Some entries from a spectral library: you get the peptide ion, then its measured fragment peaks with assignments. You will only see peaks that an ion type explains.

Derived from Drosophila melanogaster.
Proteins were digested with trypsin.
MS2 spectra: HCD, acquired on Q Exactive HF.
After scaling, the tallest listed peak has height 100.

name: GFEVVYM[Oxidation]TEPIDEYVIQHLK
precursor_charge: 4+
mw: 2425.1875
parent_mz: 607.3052
mass_to_charge: [171.149, 177.103, 183.150, 199.145, 201.124, 205.098, 211.145, 229.119, 245.077, 249.091, 251.150, 260.197, 311.107, 326.172, 328.187, 334.141, 360.122, 378.133, 379.209, 394.143, 397.257, 410.176, 412.154, 433.211, 455.215, 478.277, 507.211, 507.304, 508.290, 525.317, 532.277, 541.195, 618.279, 638.401, 677.875, 695.341, 717.348, 737.472, 900.535, 939.458, 1029.582, 1126.597, 1144.601, 1257.679, 1354.741]
intensity: [6, 100, 24, 4, 17, 38, 10, 14, 5, 7, 5, 7, 12, 15, 4, 20, 6, 5, 7, 7, 17, 5, 5, 16, 10, 4, 4, 6, 6, 16, 5, 4, 6, 37, 38, 6, 7, 28, 22, 4, 12, 4, 46, 7, 31]
label: ["internal VV-CO", "a(2)+", "internal PI-CO", "internal VV", "internal EV-CO", "b(2)+", "internal PI", "internal EV", "internal DE", "internal M[Oxidation]T", "internal HL", "y(2)+", "internal YM[Oxidation]", "internal PID", "internal EVV", "b(3)+", "internal M[Oxidation]TE-H2O", "internal M[Oxidation]TE", "internal IQH", "internal YM[Oxidation]T-H2O", "y(3)+", "internal VYM[Oxidation]", "internal YM[Oxidation]T", "b(4)+", "internal EPID", "internal VIQH", "internal DEYV", "y(4)-H2O+", "y(4)-NH3+", "y(4)+", "b(5)+", "internal YM[Oxidation]TE", "internal PIDEY", "y(5)+", "y(11)++", "b(6)+", "internal PIDEYV", "y(6)+", "y(7)+", "y(15)-NH3++", "y(8)+", "y(9)-H2O+", "y(9)+", "y(10)+", "y(11)+"]
Confidence in the match: very high

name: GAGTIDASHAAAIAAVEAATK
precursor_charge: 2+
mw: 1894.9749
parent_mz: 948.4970
mass_to_charge: [147.113, 248.161, 269.126, 287.136, 319.199, 372.226, 373.210, 382.209, 390.236, 519.280, 604.306, 612.341, 618.350, 639.831, 655.313, 673.320, 689.395, 691.375, 748.893, 760.416, 782.378, 792.369, 810.377, 853.421, 863.413, 873.508, 881.413, 884.469, 934.445, 939.492, 944.546, 952.452, 1015.584, 1023.492, 1086.625, 1136.575, 1207.608, 1223.673, 1278.644, 1310.708, 1377.708, 1381.750, 1496.771, 1506.758, 1577.780, 1609.863, 1648.836]
intensity: [21, 46, 16, 19, 32, 12, 11, 12, 51, 45, 24, 11, 21, 29, 14, 12, 38, 13, 19, 46, 17, 25, 45, 13, 13, 32, 63, 20, 16, 49, 55, 45, 100, 58, 94, 75, 41, 81, 50, 57, 39, 31, 56, 24, 22, 15, 18]
label: ["y(1)+", "y(2)+", "b(4)-H2O+", "b(4)+", "y(3)+", "y(4)-H2O+", "y(4)-NH3+", "b(5)-H2O+", "y(4)+", "y(5)+", "b(14)++", "y(13)++", "y(6)+", "b(15)++", "b(8)-H2O+", "b(8)+", "y(7)+", "y(15)++", "y(16)++", "y(8)+", "a(9)+", "b(9)-H2O+", "b(9)+", "a(10)+", "b(10)-H2O+", "y(9)+", "b(10)+", "y(19)++", "b(11)-H2O+", "precursor-H2O++", "y(10)+", "b(11)+", "y(11)+", "b(12)+", "y(12)+", "b(13)+", "b(14)+", "y(13)+", "b(15)+", "y(14)+", "b(16)+", "y(15)+", "y(16)+", "b(17)+", "b(18)+", "y(17)+", "b(19)+"]
Confidence in the match: very high

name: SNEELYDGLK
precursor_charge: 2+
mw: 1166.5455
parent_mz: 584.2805
mass_to_charge: [84.082, 86.097, 102.056, 130.087, 136.076, 147.113, 174.088, 185.057, 202.083, 244.095, 260.198, 314.100, 317.220, 331.126, 336.120, 432.245, 443.143, 449.207, 595.309, 708.395, 819.430, 837.433, 948.477, 966.481]
intensity: [6, 23, 7, 9, 7, 15, 10, 32, 66, 8, 9, 23, 52, 17, 12, 45, 17, 6, 84, 100, 19, 56, 15, 63]
label: ["K-NH3 immonium", "L/I immonium", "E immonium", "y(1)-NH3+", "Y immonium", "y(1)+", "a(2)+", "b(2)-NH3+", "b(2)+", "internal NE", "y(2)+", "b(3)-NH3+", "y(3)+", "b(3)+", "internal YDG", "y(4)+", "b(4)-NH3+", "internal LYDG", "y(5)+", "y(6)+", "y(7)-H2O+", "y(7)+", "y(8)-H2O+", "y(8)+"]
Confidence in the match: very high